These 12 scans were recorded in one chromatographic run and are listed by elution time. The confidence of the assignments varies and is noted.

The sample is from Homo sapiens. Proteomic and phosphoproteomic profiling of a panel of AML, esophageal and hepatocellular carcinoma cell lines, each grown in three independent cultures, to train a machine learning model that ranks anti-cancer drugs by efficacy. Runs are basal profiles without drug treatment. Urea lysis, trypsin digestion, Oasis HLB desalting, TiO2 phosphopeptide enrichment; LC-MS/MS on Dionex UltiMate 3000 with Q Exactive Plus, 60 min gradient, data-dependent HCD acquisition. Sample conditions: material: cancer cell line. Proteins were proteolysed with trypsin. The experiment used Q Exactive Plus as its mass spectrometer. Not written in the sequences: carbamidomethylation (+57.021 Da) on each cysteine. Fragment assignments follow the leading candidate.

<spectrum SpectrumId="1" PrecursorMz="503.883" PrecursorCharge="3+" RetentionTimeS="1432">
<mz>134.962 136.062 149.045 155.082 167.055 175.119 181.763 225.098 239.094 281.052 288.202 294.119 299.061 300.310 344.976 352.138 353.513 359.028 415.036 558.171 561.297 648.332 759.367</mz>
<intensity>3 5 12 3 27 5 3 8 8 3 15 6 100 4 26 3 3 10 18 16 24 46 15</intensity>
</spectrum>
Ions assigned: none
Best match: unknown
Precursor neutral mass: 1508.627 Da

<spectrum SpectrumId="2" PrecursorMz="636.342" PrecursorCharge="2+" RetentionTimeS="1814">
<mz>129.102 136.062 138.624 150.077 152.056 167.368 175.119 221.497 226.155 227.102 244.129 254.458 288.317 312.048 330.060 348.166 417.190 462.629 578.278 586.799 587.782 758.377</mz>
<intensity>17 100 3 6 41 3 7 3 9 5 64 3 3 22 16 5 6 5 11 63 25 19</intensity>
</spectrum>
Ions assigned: none
Best match: unidentified
Precursor neutral mass: 1270.669 Da

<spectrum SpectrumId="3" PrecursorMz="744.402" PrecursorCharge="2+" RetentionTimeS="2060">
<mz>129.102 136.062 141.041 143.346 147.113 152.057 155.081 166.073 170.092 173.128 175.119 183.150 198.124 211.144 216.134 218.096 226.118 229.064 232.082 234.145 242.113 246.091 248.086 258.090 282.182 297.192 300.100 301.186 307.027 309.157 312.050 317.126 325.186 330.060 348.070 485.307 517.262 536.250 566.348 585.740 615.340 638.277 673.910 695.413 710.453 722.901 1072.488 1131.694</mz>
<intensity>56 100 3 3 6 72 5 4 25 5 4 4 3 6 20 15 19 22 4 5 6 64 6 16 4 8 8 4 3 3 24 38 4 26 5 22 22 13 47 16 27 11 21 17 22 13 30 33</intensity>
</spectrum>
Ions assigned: none
Best match: no peptide assigned
Precursor neutral mass: 1486.789 Da

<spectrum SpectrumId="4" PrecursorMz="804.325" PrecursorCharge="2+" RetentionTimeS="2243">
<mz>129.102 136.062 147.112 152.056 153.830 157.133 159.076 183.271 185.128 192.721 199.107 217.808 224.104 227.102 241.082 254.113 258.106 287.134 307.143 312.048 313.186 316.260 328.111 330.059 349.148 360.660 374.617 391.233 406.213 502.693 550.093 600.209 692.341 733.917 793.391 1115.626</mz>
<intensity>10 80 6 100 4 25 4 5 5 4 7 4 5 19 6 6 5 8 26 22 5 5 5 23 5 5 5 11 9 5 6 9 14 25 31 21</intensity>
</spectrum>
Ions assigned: y1 (147.112); y2 (307.143); y3 (406.213); y6 (692.341); y7 (793.391); y1-H2O (129.102)
Best match: ES(ph)TGNM(ox)VTGQTVCK
Conf.: weak, 50%
Competing matches: EST(ph)GNM(ox)VTGQTVCK [weak, 40%]
The doubt is over which residue is modified.
Precursor neutral mass: 1606.635 Da

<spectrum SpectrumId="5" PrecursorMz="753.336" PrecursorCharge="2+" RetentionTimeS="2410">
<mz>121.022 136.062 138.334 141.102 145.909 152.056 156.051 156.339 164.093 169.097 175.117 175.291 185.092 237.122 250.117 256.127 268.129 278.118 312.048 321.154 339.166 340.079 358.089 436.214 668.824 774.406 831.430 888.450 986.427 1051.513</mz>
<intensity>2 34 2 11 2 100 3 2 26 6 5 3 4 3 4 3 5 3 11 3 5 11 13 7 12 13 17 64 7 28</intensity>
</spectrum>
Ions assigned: y1 (175.117); y4 (436.214); y10 (986.427); b2 (169.097); b3 (256.127); y8-H3PO4 (774.406); y9-H3PO4 (831.430); y10-H3PO4 (888.450); y11-H3PO4 (1051.513); y14-H3PO4^2 (668.824); b4-H2O (339.166); a2 (141.102); internal-PS (185.092)
Best match: APSTYGGGLS(ph)VSSSR
Conf.: strong, 90%
Precursor neutral mass: 1504.657 Da

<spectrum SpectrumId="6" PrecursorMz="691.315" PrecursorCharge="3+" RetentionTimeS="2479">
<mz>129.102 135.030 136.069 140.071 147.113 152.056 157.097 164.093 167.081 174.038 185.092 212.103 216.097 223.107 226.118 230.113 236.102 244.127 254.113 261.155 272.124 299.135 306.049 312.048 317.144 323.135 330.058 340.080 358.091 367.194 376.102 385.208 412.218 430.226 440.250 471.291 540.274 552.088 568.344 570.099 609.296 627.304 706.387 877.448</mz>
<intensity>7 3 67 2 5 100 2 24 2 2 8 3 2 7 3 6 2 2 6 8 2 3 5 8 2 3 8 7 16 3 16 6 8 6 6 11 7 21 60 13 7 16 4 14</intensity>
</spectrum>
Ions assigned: y1 (147.113); y2 (261.155); y4 (471.291); y5 (568.344); b2 (230.113); b3 (317.144); b4 (430.226); y1-H2O (129.102); y2-NH3 (244.127); b2-H2O (212.103); b3-H2O (299.135); b4-H2O (412.218); b5-H2O (540.274); b6-H2O (627.304); internal-SPS-H2O (254.113); internal-SPS (272.124)
Best match: QTSIQSPSSYGNSS(ph)PPLNK
Conf.: very weak, 35%
Competing matches: QTSIQS(ph)PSSYGNSSPPLNK [very weak, 30%]; QTSIQSPSSYGNS(ph)SPPLNK [very weak, 10%]; QTSIQSPSS(ph)YGNSSPPLNK [very weak, 5%]
The doubt is over which residue is modified.
Precursor neutral mass: 2070.923 Da

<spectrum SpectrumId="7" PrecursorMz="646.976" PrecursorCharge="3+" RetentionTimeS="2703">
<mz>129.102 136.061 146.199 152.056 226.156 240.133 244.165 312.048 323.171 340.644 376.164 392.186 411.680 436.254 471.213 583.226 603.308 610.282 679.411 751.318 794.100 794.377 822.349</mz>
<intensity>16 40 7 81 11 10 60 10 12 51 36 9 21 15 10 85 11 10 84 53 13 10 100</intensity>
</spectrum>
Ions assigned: none
Best match: not identified
Precursor neutral mass: 1937.906 Da

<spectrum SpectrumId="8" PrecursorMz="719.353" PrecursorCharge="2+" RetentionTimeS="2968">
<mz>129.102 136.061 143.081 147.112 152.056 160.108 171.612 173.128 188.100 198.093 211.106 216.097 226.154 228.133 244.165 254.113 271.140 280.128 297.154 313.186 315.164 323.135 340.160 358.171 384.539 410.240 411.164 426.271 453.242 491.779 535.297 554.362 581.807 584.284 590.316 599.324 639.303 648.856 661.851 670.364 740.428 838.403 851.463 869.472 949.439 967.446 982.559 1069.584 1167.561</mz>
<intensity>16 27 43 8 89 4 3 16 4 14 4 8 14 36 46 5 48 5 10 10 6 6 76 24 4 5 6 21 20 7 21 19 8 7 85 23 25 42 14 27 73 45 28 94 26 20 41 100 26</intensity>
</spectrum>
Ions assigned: none
Best match: not identified
Precursor neutral mass: 1436.691 Da

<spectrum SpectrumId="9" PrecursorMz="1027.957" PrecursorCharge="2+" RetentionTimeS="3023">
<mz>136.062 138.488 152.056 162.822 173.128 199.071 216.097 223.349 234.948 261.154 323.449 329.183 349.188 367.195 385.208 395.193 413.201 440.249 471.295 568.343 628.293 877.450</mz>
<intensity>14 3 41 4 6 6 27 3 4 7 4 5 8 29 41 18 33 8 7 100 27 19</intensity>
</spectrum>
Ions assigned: y2 (261.154); y4 (471.295); y5 (568.343); b4 (413.201); b6 (628.293); b4-H2O (395.193); a4 (385.208); internal-QS (216.097); internal-SIQ (329.183)
Best match: (pyro)-QTSIQSPSSYGNSS(ph)PPLNK
Conf.: weak, 55%
Competing matches: (pyro)-QTSIQSPSSYGNS(ph)SPPLNK [very weak, 10%]; (pyro)-QTSIQSPSS(ph)YGNSSPPLNK [very weak, 10%]; (pyro)-QTSIQSPSSY(ph)GNSSPPLNK [very weak, 5%]
The doubt is over which residue is modified.
Precursor neutral mass: 2053.899 Da

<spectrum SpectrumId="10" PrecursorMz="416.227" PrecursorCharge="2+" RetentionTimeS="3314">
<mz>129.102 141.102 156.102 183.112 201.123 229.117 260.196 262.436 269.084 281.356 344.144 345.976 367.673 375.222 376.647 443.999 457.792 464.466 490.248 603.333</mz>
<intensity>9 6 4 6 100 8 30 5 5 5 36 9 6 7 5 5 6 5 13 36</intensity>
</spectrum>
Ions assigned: y2 (260.196); y3 (375.222); y4 (490.248); y5 (603.333); b2 (229.117); y1-H2O (129.102); a2 (201.123); internal-LDD (344.144)
Best match: DLLDDLK
Conf.: moderate, 75%
Competing matches: DLIDDLK [very weak, 10%]
These differ only by I and L, which have the same mass.
Precursor neutral mass: 830.439 Da

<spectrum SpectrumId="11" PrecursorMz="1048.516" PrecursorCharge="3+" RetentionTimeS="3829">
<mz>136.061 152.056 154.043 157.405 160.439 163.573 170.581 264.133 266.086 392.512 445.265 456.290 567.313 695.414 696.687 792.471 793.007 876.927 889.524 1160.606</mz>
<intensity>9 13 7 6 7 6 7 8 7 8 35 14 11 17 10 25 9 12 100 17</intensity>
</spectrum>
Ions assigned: y4 (456.290); y7 (695.414); y8 (792.471); y9 (889.524); y9^2 (445.265); y17^2 (876.927)
Best match: LSGINEIPRPFS(ph)PPVTSNTS(ph)PPPAAPLAR
Conf.: very weak, 20%
Competing matches: LSGINEIPRPFS(ph)PPVTS(ph)NTSPPPAAPLAR [very weak, 10%]; LS(ph)GINEIPRPFS(ph)PPVTSNTSPPPAAPLAR [very weak, 5%]; LS(ph)GINEIPRPFSPPVTSNTS(ph)PPPAAPLAR [very weak, 5%]
The doubt is over which residue is modified.
Precursor neutral mass: 3142.526 Da

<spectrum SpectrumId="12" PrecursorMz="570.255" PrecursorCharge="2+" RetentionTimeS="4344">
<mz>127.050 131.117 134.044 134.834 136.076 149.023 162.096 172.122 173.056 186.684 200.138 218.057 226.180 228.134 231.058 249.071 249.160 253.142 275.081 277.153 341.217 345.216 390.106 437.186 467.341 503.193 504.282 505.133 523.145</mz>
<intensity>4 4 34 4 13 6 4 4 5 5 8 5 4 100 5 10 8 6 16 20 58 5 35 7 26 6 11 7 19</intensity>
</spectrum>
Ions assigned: none
Best match: unidentified
Precursor neutral mass: 1138.495 Da